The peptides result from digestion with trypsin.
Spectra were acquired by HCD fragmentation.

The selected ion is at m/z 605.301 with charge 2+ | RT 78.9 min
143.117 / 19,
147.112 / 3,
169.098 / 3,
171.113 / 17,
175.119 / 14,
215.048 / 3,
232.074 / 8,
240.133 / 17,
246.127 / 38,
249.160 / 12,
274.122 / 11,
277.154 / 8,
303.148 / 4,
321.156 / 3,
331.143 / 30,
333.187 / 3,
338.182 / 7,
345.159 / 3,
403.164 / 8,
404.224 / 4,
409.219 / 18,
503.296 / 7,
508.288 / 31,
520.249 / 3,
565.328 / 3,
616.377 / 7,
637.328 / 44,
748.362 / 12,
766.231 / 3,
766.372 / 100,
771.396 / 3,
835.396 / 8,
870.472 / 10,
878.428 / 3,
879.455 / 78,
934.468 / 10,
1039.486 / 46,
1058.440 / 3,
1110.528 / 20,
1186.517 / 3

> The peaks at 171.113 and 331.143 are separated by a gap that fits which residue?
That is a gap of 160.030, so it matches cysteine (C) with carbamidomethylation (residue mass 160.031).

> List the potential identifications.
VAC[+57.0215]LEEVAYR [99%]

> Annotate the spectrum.
  175.119 y1
  338.182 y2
  409.219 y3
  508.288 y4
  637.328 y5
  766.372 y6
  879.455 y7
  1039.486 y8
  520.249 y8++
  1110.528 y9
  171.113 b2
  331.143 b3
  321.156 y2-NH3
  748.362 y6-H2O
  143.117 a2
  303.148 a3
  232.074 internal AC[+57.0215]
  246.127 internal C[+57.0215]L-CO
  274.122 internal C[+57.0215]L
  345.159 internal AC[+57.0215]L
  403.164 internal C[+57.0215]LE

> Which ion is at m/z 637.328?
m/z 637.328 is assigned as y5, that is, the last 5 residues (EVAYR), charge 1+.